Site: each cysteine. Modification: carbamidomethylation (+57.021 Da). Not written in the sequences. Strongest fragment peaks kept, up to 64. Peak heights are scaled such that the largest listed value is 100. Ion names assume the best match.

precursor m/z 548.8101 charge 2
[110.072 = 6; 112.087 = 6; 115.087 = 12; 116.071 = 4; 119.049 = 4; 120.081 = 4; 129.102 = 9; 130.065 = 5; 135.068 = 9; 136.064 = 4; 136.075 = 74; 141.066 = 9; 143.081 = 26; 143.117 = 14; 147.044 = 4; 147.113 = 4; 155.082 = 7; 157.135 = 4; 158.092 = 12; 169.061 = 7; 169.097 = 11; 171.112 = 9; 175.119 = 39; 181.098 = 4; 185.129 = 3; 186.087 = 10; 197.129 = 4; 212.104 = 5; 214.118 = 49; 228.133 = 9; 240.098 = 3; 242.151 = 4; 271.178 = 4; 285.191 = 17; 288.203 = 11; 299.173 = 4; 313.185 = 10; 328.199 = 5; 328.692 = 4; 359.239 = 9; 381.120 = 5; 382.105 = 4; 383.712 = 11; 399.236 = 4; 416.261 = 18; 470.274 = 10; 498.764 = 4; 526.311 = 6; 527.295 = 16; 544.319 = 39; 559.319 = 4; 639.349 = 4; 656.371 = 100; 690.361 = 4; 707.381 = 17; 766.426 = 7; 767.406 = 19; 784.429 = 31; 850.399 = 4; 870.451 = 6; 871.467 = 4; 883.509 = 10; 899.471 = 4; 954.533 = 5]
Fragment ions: 656.371 (y6), 214.118 (b3), 175.119 (y1), 784.429 (y7), 143.081 (b2), 767.406 (y7-NH3), 285.191 (a4), 143.117 (internal AV-CO), 158.092 (y1-NH3), 115.087 (a2), 383.712 (y7-H2O^2), 288.203 (y2), 169.097 (internal PA), 313.185 (b4), 470.274 (y4-H2O), 171.112 (internal AV), 359.239 (y3), 228.133 (internal VQ), 766.426 (y7-H2O), 112.087 (immonium R-NH3), 954.533 (y9), 559.319 (y5), 299.173 (internal AVQ), 639.349 (y6-NH3), 157.135 (internal AL-CO), 271.178 (y2-NH3), 242.151 (internal AAV), 328.692 (y6^2), 185.129 (internal AL)
Potential peptides: {"AAAVQPAEALR": "99%"}
Modifications: none; Error: +1.8 ppm; Bond coverage: 8 of 10; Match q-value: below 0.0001; Measured neutral mass: 1095.606 Da; Residues whose order the peaks leave open: A7-E8

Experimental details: Peptides were generated by digestion with trypsin. Tandem mass spectra were obtained on Q Exactive by means of HCD fragmentation.